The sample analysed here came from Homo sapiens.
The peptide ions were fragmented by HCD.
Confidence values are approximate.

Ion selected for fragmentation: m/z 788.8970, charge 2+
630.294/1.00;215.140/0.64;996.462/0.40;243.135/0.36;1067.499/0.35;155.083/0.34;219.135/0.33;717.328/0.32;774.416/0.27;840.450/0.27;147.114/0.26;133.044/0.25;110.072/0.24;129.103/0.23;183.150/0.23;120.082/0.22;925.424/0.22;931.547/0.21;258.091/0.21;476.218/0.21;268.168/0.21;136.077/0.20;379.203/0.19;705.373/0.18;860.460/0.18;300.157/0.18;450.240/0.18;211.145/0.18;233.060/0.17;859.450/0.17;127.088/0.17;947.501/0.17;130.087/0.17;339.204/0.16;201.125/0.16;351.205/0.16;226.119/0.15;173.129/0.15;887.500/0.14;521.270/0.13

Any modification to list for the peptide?
Yes, the peptide carries carbamidomethylation on C14.

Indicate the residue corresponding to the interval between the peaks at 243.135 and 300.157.
The interval measures 57.022 and matches glycine (G), residue mass 57.021.

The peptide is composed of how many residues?
16 residues in total.

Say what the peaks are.
219.135 -> y(2) +TV, 476.218 -> y(4) +PC(cam), 630.294 -> y(6) +PG, 717.328 -> y(7) +S, 925.424 -> y(9) +AH, 996.462 -> y(10) +A, 1067.499 -> y(11) +A, 243.135 -> b(2) +LE, 300.157 -> b(3) +G, 860.460 -> b(9), 947.501 -> b(10) +S, 201.125 -> y(2)-H2O, 379.203 -> b(4)-H2O, 215.140 -> a(2), 127.088 -> internal GP-CO, 155.083 -> internal GP, 183.150 -> internal PL-CO, 211.145 -> internal PL, 258.091 -> internal PC(cam), 268.168 -> internal GPL, 339.204 -> internal GPLA, 110.072 -> imm(H), 133.044 -> imm(C(cam))

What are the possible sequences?
LEGPLAAAHSPGPC(cam)TV [0.99]

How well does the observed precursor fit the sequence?
We calculate m/z 788.8930, so the error is +5.0 ppm.

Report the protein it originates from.
Aspartate dehydrogenase domain-containing protein (ASPDH, A6ND91), residues 159 to 174.

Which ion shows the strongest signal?
The ion observed at m/z 630.294 is y(6). It represents the last 6 residues (PGPCTV), charge 1+.

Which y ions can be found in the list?
y2, y4, y6, y7, y9, y10 and y11.